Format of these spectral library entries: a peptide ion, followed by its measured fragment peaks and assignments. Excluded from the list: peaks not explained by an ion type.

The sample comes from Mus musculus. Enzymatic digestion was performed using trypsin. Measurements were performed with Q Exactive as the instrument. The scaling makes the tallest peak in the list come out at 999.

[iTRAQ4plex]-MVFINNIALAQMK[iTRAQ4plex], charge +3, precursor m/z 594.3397
101.071 62 Q immonium
104.053 135 M immonium
120.081 584 F immonium
145.108 334 cleaved tag
291.215 999 y1
422.256 94 y2
522.285 157 b3
621.352 69 y4
635.371 60 b4
749.418 64 b5
863.454 83 b6
Certainty: secure

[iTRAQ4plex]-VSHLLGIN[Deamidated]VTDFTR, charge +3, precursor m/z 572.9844
110.071 161 H immonium
120.081 628 F immonium
145.108 154 cleaved tag
158.092 137 y1-NH3
171.113 152 internal-LG
175.119 999 y1
234.638 170 b3^2+
291.180 172 b4^2+
376.232 182 b6^2+
423.235 345 y3
440.274 245 a3
450.257 90 b3-H2O
468.269 870 b3
538.261 82 y4
553.358 108 a4
581.353 245 b4
639.309 332 y5
738.379 461 y6
751.459 85 b6
836.379 108 y7-NH3
853.406 593 y7
1023.512 237 y9
Certainty: secure

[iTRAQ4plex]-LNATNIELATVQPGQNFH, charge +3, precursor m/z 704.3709
102.055 114 E immonium
110.071 168 H immonium
120.081 110 F immonium
145.108 116 cleaved tag
156.077 265 y1
173.128 133 internal-TV-CO
186.087 75 internal-NA
201.123 69 internal-TV
215.139 76 internal-IE-CO
228.134 70 internal-NI
243.134 77 internal-IE
283.140 170 internal-QPG
303.145 123 y2
372.236 100 b2
397.183 144 internal-PGQN
417.188 116 y3
443.273 195 b3
526.310 143 b4-H2O
528.219 75 y4-NH3
544.251 153 internal-PGQNF
544.321 152 b4
602.267 116 y5
640.354 149 b5-H2O
658.364 999 b5
682.295 108 y6-NH3
699.321 598 y6
743.455 67 a6
771.449 641 b6
810.354 241 y7-NH3
883.469 71 b7-NH3
900.490 979 b7
1013.575 116 b8
1167.650 86 b10-H2O
Certainty: secure

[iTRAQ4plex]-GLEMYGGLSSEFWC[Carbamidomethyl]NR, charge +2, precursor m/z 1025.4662
120.081 152 F immonium
133.043 50 C(cam) immonium
136.075 193 Y immonium
145.109 261 cleaved tag
158.092 106 y1-NH3
159.091 177 W immonium
174.135 191 a1
175.119 286 y1
202.129 352 b1
287.220 237 a2
315.215 305 b2
416.261 260 a3
432.166 84 y3-NH3
444.257 999 b3
547.301 84 a4
575.298 272 b4
635.271 85 y4
782.343 102 y5
852.410 70 b7
1085.450 94 y8
1312.573 180 y11
1475.635 82 y12
1606.681 67 y13
Certainty: secure

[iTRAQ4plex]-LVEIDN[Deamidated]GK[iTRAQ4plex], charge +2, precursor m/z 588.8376
145.108 831 cleaved tag
230.198 109 a1
258.193 224 b1
291.215 846 y1
348.236 999 y2
357.261 104 b2
463.263 377 y3
486.305 319 b3
578.291 168 y4
579.834 82 precursor-H2O^2+
691.376 131 y5
714.419 77 b5
820.417 94 y6
919.486 136 y7
Certainty: secure

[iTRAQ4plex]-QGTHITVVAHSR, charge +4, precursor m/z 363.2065
110.072 999 H immonium
145.109 67 cleaved tag
158.093 73 y1-NH3
173.129 369 internal-TV-CO
175.120 253 y1
181.109 49 internal-AH-CO
187.145 41 internal-IT-CO
191.104 35 y3-H2O^2+
197.129 51 internal-IT-H2O
200.109 145 y3^2+
201.124 95 internal-TV
209.104 185 internal-AH
215.140 42 internal-IT
223.156 33 internal-HI-CO
225.099 77 internal-HS
227.115 24 y4-NH3^2+
235.628 41 y4^2+
244.141 33 y2-H2O
245.125 62 y2-NH3
245.173 29 a1
251.151 29 internal-HI
262.152 380 y2
273.169 104 b1
275.647 31 b4-H2O^2+
284.653 276 b4^2+
296.136 38 internal-GTH
308.173 53 internal-VAH
330.191 43 b2
341.195 70 b5^2+
381.201 33 y3-H2O
382.185 78 y3-NH3
382.714 409 b6-H2O^2+
391.719 141 b6^2+
399.211 211 y3
403.244 72 a3
413.228 296 b3-H2O
431.239 141 b3
452.238 23 y4-H2O
453.221 41 y4-NH3
470.249 282 y4
540.304 112 a4
550.289 57 b4-H2O
552.291 24 y5-NH3
568.299 306 b4
569.317 224 y5
668.387 43 y6
769.435 38 y7
Certainty: secure